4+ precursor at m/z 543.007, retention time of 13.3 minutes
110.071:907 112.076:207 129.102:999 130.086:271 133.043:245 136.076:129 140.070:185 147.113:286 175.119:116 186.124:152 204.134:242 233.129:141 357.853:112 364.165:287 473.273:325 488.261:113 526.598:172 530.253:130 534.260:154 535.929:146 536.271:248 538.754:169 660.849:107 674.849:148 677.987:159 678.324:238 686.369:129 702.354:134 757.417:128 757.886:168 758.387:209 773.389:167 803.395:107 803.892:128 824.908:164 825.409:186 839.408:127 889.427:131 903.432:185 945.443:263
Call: HLRTHTGERPYPC(cam)AEC(cam)GK, probability 90%
Monoisotopic mass: 2168.0004 Da
Bonds covered: 6 of 17
Measured neutral mass: 2167.999 Da
Order taken from the database: L2-Y11, P12-C13, A14-E15
Fragment assignments:
| m/z | ion |
|---|---|
| 110.071 | immonium H |
| 129.102 | y1-H2O |
| 130.086 | y1-NH3 |
| 133.043 | immonium C(cam) |
| 136.076 | immonium Y |
| 147.113 | y1 |
| 186.124 | y2-H2O |
| 204.134 | y2 |
| 364.165 | y3 |
| 535.929 | b13+++ |
| 536.271 | b9-NH3++ |
| 538.754 | precursor-NH3++++ |
| 674.849 | b11++ |
| 677.987 | y17+++ |
| 678.324 | y17+++ isotope |
| 803.395 | b13++ |
| 803.892 | b13++ isotope |
| 903.432 | b15++ |

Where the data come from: Sample details: run type: standard. Fragmentation type: HCD. Origin: chemical peptide synthesis.